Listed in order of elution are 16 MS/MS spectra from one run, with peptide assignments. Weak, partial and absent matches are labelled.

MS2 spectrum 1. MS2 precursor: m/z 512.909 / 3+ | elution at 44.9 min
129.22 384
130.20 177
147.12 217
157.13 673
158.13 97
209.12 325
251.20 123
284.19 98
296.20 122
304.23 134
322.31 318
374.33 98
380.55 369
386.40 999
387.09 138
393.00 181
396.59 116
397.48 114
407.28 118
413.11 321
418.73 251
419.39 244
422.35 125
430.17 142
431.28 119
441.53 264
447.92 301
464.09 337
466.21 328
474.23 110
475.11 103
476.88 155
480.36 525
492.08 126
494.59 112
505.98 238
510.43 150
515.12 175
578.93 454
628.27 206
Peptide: AIHASPS[+79.9663]TKS[+79.9663]IHK [45%]; AIHASPST[+79.9663]KS[+79.9663]IHK [30%]; AIHAS[+79.9663]PSTKS[+79.9663]IHK [15%]
The doubt is over which residue is modified.
Protein match: Probable serine/threonine-protein kinase HSL1 (HSL1, P34244)
Species: Saccharomyces cerevisiae
Interpreted peaks, taking the likeliest candidate:
129.22  y1-H2O
147.12  y1
157.13  a2
284.19  y2
304.23  b3-H2O
322.31  b3
374.33  b8-H3PO4^2+
466.21  y4-H3PO4

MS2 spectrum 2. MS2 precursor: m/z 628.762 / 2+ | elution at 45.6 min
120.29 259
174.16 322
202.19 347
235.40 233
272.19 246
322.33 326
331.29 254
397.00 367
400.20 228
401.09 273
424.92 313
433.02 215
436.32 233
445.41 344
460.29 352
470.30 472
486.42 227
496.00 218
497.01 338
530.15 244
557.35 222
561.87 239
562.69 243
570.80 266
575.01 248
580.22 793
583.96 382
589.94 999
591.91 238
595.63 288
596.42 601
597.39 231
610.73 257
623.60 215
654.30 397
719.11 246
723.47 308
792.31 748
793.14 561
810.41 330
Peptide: NSFSS[+79.9663]GHSTPR [85%]; NSFS[+79.9663]SGHSTPR [15%]
The doubt is over which residue is modified.
PTMs: phosphorylation on S5
Molecular formula: C48H74N17O21P
Intensity explained: 28%
Bonds covered: 5 of 10
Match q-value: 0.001
Protein match: Protein LDB19 (LDB19, Q12502)
Species: Saccharomyces cerevisiae
Interpreted peaks, taking the likeliest candidate:
120.29  Imm-F
174.16  a2
202.19  b2
272.19  y2
331.29  b3-H2O
436.32  b4
460.29  y4
580.22  precursor-H3PO4^2+
654.30  y6
723.47  y7-H3PO4
810.41  y8-H3PO4

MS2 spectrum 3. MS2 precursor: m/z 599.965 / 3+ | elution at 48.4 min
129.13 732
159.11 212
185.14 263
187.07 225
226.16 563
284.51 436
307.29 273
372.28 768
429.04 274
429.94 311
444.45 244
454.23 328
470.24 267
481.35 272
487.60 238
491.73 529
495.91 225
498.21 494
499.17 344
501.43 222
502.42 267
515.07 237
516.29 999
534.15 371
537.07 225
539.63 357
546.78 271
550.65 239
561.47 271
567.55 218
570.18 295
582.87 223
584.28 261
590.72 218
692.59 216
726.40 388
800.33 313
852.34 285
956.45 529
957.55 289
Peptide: KQTASPLSSST[+79.9663]EEPKK [35%]; KQTASPLSSS[+79.9663]TEEPKK [35%]; KQTASPLSS[+79.9663]STEEPKK [25%]
The doubt is over which residue is modified.
Protein match: Cruciform DNA-recognizing protein 1 (CRP1, P38845)
Species: Saccharomyces cerevisiae
Interpreted peaks, taking the likeliest candidate:
129.13  y1-H2O or b2^2+
307.29  b6^2+
372.28  y3
429.04  b4
444.45  y8-H3PO4^2+
498.21  b5-H2O
501.43  y4
516.29  b5
537.07  y9^2+
567.55  precursor-H3PO4^3+
726.40  b7
800.33  y7-H3PO4

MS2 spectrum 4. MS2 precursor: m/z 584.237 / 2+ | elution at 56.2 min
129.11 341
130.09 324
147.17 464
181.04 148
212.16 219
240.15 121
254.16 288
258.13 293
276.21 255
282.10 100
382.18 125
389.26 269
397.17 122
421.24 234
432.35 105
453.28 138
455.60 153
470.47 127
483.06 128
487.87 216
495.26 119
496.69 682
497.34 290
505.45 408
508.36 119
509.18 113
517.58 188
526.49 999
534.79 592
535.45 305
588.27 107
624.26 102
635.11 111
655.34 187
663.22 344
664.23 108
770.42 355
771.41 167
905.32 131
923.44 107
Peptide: [+42.0106]-S[+79.9663]STDEHIEK [75%]; [+42.0106]-SS[+79.9663]TDEHIEK [10%]; [+42.0106]-SST[+79.9663]DEHIEK [10%]
The doubt is over which residue is modified.
Protein match: ATP-dependent permease PDR12 (PDR12, Q02785)
Species: Saccharomyces cerevisiae
Interpreted peaks, taking the likeliest candidate:
129.11  y1-H2O
147.17  y1
258.13  y2-H2O
276.21  y2
389.26  y3
508.36  y4-H2O
526.49  y4
534.79  precursor-H3PO4^2+
624.26  b5-H2O
655.34  y5
770.42  y6
771.41  y6 iso1
923.44  b8-H3PO4

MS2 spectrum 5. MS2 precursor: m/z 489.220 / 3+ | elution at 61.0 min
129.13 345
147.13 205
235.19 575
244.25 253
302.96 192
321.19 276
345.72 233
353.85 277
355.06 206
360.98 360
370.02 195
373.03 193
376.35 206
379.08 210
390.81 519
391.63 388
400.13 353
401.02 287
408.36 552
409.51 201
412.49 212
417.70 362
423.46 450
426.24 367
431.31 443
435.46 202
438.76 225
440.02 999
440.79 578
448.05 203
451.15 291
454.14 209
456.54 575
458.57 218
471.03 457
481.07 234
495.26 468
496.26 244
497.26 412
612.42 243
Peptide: SRAS[+79.9663]LDNFSSSSK [75%]; S[+79.9663]RASLDNFSSSSK [25%]
The doubt is over which residue is modified.
Protein match: Probable 26S proteasome subunit YTA6 (YTA6, P40328)
Species: Saccharomyces cerevisiae
Interpreted peaks, taking the likeliest candidate:
129.13  y1-H2O
147.13  y1
244.25  b2
321.19  y3
379.08  y7^2+
408.36  y4
409.51  y4 iso1
456.54  precursor-H3PO4^3+
481.07  b9-H3PO4^2+
495.26  y5
497.26  b5-H3PO4

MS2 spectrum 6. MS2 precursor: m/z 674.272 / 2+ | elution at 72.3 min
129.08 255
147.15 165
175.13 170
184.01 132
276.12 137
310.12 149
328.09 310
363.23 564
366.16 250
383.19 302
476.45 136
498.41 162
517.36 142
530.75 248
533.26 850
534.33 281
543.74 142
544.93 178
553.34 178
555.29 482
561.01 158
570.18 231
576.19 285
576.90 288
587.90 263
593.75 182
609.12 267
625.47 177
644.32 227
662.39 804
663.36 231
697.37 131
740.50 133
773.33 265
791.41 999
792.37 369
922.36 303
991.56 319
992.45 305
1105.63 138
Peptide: GSNS[+79.9663]MEEGLSTR [90%]; GS[+79.9663]NSMEEGLSTR [5%]
The doubt is over which residue is modified.
PTMs: phosphorylation on S4
Molecular formula: C48H83N16O25PS
Intensity explained: 57%
Bonds covered: 8 of 11
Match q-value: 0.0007
Protein match: Vacuolar membrane protease (PFF1, P38244)
Species: Saccharomyces cerevisiae
Interpreted peaks, taking the likeliest candidate:
175.13  y1
276.12  y2
328.09  b4-H3PO4
363.23  y3
476.45  y4
533.26  y5
534.33  y5 iso1
553.34  y10-H3PO4^2+
625.47  precursor-H3PO4^2+
644.32  y6-H2O
662.39  y6
663.36  y6 iso1
773.33  y7-H2O
791.41  y7
792.37  y7 iso1
922.36  y8
991.56  y9-H3PO4
1105.63  y10-H3PO4

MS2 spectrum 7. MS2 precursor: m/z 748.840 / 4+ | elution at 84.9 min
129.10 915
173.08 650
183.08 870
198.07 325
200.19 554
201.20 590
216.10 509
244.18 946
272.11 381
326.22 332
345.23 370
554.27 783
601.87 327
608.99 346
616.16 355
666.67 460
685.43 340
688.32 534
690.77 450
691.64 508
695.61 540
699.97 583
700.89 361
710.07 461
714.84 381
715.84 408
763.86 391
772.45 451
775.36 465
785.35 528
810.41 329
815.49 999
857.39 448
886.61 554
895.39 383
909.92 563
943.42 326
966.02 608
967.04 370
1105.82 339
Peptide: QVGS[+79.9663]SKPEVIDLDTES[+79.9663]DQESTNKTPK [25%]; QVGSS[+79.9663]KPEVIDLDTES[+79.9663]DQESTNKTPK [20%]; QVGSSKPEVIDLDT[+79.9663]ES[+79.9663]DQESTNKTPK [15%]; QVGS[+79.9663]S[+79.9663]KPEVIDLDTESDQESTNKTPK [5%]; none of these [35%]
The doubt is over which residue is modified.
Interpreted peaks, taking the likeliest candidate:
129.10  y1-H2O
200.19  a2
244.18  y2
345.23  y3
688.32  y6
775.36  y7

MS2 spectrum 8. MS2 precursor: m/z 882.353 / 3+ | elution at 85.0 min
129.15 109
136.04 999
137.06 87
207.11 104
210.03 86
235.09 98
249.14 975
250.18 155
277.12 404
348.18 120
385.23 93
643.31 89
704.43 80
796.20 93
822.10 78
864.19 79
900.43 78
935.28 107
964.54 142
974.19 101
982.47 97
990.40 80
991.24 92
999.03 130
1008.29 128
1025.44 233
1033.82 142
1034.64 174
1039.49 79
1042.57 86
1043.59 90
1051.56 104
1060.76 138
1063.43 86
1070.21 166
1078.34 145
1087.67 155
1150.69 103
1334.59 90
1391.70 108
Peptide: LYAS[+79.9663]S[+79.9663]FSSNHGPSSGSFEEEHTK [25%]; LYASS[+79.9663]FS[+79.9663]SNHGPSSGSFEEEHTK [15%]; LYASSFS[+79.9663]S[+79.9663]NHGPSSGSFEEEHTK [15%]; LYASS[+79.9663]FSS[+79.9663]NHGPSSGSFEEEHTK [15%]; none of these [30%]
The doubt is over which residue is modified.
Interpreted peaks, taking the likeliest candidate:
129.15  y1-H2O
136.04  Imm-Y
249.14  a2
277.12  b2
348.18  b3
385.23  y3
643.31  y5
822.10  y15^2+
864.19  b16^2+
982.47  y18^2+
1063.43  y9
1150.69  b21-H3PO4^2+ or y10
1334.59  y12
1391.70  y13

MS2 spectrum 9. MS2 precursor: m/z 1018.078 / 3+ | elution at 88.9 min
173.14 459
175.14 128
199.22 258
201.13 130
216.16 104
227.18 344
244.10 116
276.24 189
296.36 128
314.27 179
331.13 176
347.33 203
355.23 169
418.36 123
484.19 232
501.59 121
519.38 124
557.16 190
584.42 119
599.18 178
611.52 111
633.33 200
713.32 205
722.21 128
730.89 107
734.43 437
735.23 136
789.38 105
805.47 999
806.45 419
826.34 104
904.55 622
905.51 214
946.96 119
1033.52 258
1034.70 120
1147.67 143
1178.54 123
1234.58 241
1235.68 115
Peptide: TVPEQENDES[+79.9663]DTS[+79.9663]PESNEVATNTAATR [50%]; TVPEQENDESDT[+79.9663]S[+79.9663]PESNEVATNTAATR [25%]; T[+79.9663]VPEQENDESDTS[+79.9663]PESNEVATNTAATR [10%]; TVPEQENDES[+79.9663]DT[+79.9663]SPESNEVATNTAATR [5%]
The doubt is over which residue is modified.
Protein match: U3 small nucleolar RNA-associated protein 22 (UTP22, P53254)
Species: Saccharomyces cerevisiae
Interpreted peaks, taking the likeliest candidate:
173.14  a2
175.14  y1
201.13  b2
276.24  y2
347.33  y3
418.36  y4
519.38  y5
633.33  y6
713.32  b12^2+
730.89  y14^2+
734.43  y7
805.47  y8
806.45  y8 iso1
904.55  y9
905.51  y9 iso1
1033.52  y10
1034.70  y10 iso1
1147.67  y11
1234.58  y12
1235.68  y12 iso1

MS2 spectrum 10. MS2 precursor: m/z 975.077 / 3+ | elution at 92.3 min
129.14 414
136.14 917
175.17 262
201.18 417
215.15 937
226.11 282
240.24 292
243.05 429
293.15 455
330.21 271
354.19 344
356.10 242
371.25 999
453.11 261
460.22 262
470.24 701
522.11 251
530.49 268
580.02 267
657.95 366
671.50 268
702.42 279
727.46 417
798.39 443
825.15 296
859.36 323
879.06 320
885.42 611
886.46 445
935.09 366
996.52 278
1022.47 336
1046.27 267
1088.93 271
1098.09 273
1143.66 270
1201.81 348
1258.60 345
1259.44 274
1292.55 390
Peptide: ELYEDDGNRS[+79.9663]ENYDEESAQEVPVR [65%]; ELYEDDGNRSENY[+79.9663]DEESAQEVPVR [20%]; ELY[+79.9663]EDDGNRSENYDEESAQEVPVR [10%]
The doubt is over which residue is modified.
Protein match: SWIRM domain-containing protein YOR338W (YOR338W, Q99326)
Species: Saccharomyces cerevisiae
Interpreted peaks, taking the likeliest candidate:
136.14  Imm-Y
175.17  y1
215.15  a2
243.05  b2
354.19  y3-NH3
371.25  y3
470.24  y4
702.42  y12-H2O^2+
727.46  y6
798.39  y7
885.42  y8
886.46  y8 iso1
996.52  y9-H2O
1088.93  y19-H3PO4^2+
1143.66  y10
1258.60  y11

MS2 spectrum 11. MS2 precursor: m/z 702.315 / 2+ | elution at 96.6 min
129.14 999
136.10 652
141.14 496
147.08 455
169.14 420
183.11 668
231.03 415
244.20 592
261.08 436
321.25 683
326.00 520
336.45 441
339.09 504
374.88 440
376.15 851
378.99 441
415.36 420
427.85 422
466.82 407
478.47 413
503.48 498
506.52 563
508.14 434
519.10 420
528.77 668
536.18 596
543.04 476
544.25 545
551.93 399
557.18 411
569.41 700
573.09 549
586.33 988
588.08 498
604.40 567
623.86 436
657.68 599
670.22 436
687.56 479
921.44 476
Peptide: ES[+79.9663]SVSFTPIDNK [55%]; ESS[+79.9663]VSFTPIDNK [45%]
The doubt is over which residue is modified.
Protein match: Protein STU1 (STU1, P38198)
Species: Saccharomyces cerevisiae
Interpreted peaks, taking the likeliest candidate:
147.08  y1
261.08  y2
376.15  y3
586.33  y5
921.44  y8

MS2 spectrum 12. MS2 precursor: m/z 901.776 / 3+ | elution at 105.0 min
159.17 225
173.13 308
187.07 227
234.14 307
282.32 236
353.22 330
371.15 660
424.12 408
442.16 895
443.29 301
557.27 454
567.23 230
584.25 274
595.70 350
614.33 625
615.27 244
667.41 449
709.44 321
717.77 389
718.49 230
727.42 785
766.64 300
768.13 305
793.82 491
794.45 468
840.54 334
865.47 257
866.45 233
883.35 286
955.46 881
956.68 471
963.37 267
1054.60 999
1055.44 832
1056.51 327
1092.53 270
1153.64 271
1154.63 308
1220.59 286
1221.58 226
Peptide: VSLSS[+79.9663]PKSPQENDTVVDILGDAHSK [60%]; VSLSSPKS[+79.9663]PQENDTVVDILGDAHSK [25%]; VSLS[+79.9663]SPKSPQENDTVVDILGDAHSK [15%]
The doubt is over which residue is modified.
Protein match: ADP-ribosylation factor-binding protein GGA1 (GGA1, Q06336)
Species: Saccharomyces cerevisiae
Interpreted peaks, taking the likeliest candidate:
159.17  a2
187.07  b2
234.14  y2
282.32  b3-H2O
371.15  y3
442.16  y4
443.29  y4 iso1
557.27  y5
614.33  y6
615.27  y6 iso1
727.42  y7
840.54  y8
865.47  b9-H3PO4
883.35  b17-H3PO4^2+
955.46  y9
963.37  b9
1054.60  y10
1055.44  y10 iso1
1153.64  y11
1220.59  b11
1221.58  b11 iso1

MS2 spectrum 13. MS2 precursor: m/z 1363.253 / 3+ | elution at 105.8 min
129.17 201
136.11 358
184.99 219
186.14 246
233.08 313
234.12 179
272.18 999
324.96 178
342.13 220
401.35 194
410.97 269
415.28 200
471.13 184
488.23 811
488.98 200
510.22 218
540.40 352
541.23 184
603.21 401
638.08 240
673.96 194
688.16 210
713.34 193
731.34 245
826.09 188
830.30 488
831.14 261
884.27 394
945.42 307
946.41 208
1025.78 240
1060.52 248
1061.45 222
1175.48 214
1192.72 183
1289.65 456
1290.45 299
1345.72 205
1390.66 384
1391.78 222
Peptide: IYGKPVQEEDADIDNLPS[+79.9663]DEEPYTNDDDVQDSEPR [80%]; IY[+79.9663]GKPVQEEDADIDNLPSDEEPYTNDDDVQDSEPR [5%]
The doubt is over which residue is modified.
Protein match: Ribosome biogenesis protein BMS1 (BMS1, Q08965)
Species: Saccharomyces cerevisiae
Interpreted peaks, taking the likeliest candidate:
136.11  Imm-Y
272.18  y2
401.35  y3
471.13  y4-NH3
488.23  y4
603.21  y5
713.34  y6-H2O
731.34  y6
826.09  y14^2+
830.30  y7
831.14  y7 iso1
945.42  y8
946.41  y8 iso1
1060.52  y9
1175.48  y10
1289.65  y11
1345.72  b12
1390.66  y12
1391.78  y12 iso1

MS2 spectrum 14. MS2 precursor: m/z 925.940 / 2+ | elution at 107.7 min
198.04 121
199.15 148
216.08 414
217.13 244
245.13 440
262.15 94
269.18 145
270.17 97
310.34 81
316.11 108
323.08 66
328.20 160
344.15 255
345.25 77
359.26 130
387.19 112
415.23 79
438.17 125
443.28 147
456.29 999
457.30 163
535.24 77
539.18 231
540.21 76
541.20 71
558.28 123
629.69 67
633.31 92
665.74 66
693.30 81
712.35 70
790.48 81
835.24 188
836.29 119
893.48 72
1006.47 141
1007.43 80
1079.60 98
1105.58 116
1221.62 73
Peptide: NTAPFVVDTAPTT[+79.9663]PPDK [60%]; NTAPFVVDTAPT[+79.9663]TPPDK [35%]
The doubt is over which residue is modified.
Protein match: Protein AIR2 (AIR2, Q12476)
Species: Saccharomyces cerevisiae
Interpreted peaks, taking the likeliest candidate:
198.04  b2-H2O
199.15  b2-NH3
216.08  b2
245.13  y2-NH3
262.15  y2
269.18  b3-H2O
359.26  y3
438.17  y4-H2O
456.29  y4
457.30  y4 iso1
539.18  y5-H3PO4
540.21  y5-H3PO4 iso1
712.35  b7-NH3
835.24  y7
836.29  y7 iso1
1007.43  y9
1221.62  y11

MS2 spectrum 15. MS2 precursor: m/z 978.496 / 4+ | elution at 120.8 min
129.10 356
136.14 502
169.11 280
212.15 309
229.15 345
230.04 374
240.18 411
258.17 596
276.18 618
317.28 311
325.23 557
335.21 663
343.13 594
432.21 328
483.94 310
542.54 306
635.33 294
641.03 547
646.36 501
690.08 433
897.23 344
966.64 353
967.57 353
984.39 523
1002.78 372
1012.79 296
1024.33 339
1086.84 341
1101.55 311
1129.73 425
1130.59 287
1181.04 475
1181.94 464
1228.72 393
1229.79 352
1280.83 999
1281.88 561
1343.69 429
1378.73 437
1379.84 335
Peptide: VSAINRPNNYVDSETQTIDNMAVPNLKLS[+79.9663]PTITSK [90%]
PTMs: phosphorylation on S29
Molecular formula: C164H273N46O60PS
Intensity explained: 55%
Bonds covered: 9 of 34
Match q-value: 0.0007
Protein match: Actin-regulating kinase PRK1 (PRK1, P40494)
Species: Saccharomyces cerevisiae
Interpreted peaks:
129.10  y1-H2O
136.14  Imm-Y
169.11  b2-H2O
240.18  b3-H2O
258.17  b3
335.21  y3
483.94  b9^2+
646.36  y6
690.08  y12^2+
966.64  b9
1012.79  y19-H3PO4^2+
1129.73  b10
1130.59  b10 iso1
1181.04  y31^3+
1228.72  b11
1229.79  b11 iso1
1280.83  y12-H3PO4
1281.88  y12-H3PO4 iso1
1343.69  b12
1378.73  y12
1379.84  y12 iso1

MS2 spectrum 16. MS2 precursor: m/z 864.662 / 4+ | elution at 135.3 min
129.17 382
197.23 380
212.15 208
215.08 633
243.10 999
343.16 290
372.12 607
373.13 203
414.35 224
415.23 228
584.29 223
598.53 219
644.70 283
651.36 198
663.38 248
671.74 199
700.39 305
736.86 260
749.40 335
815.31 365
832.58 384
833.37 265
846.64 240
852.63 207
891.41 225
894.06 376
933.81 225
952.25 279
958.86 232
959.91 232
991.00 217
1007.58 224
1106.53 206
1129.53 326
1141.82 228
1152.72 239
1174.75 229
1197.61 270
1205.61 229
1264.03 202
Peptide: IEELPPS[+79.9663]DTDDHSYSSKPGDVFLAFVDAPVK [25%]; IEELPPSDTDDHSY[+79.9663]SSKPGDVFLAFVDAPVK [15%]; IEELPPSDTDDHSYSS[+79.9663]KPGDVFLAFVDAPVK [15%]; IEELPPSDTDDHSYS[+79.9663]SKPGDVFLAFVDAPVK [10%]; none of these [35%]
The doubt is over which residue is modified.
Interpreted peaks, taking the likeliest candidate:
215.08  a2
243.10  b2
343.16  y3
372.12  b3
373.13  b3 iso1
414.35  y4
651.36  a6
832.58  y23^3+
894.06  y25-H3PO4^3+ or b24^3+
991.00  b18-H3PO4^2+
1106.53  y10
1197.61  y22^2+
1205.61  y11

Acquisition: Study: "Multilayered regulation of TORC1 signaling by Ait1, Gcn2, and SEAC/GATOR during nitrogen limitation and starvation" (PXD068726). The sample derives from Saccharomyces cerevisiae. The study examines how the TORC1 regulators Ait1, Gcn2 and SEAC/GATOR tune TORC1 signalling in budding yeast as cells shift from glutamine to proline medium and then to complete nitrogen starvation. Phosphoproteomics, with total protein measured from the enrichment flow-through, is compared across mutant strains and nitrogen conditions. Proteins reduced/alkylated (TCEP, iodoacetamide), digested with LysC then trypsin, C18 desalted, phosphopeptides enriched with Ti(IV)-IMAC (flow-through kept for total protein); label-free LC-MS/MS on Orbitrap Fusion Lumos. Digestion protease: trypsin. The measurements were made on Orbitrap Fusion Lumos. Fragment m/z values are accurate only to about 0.5.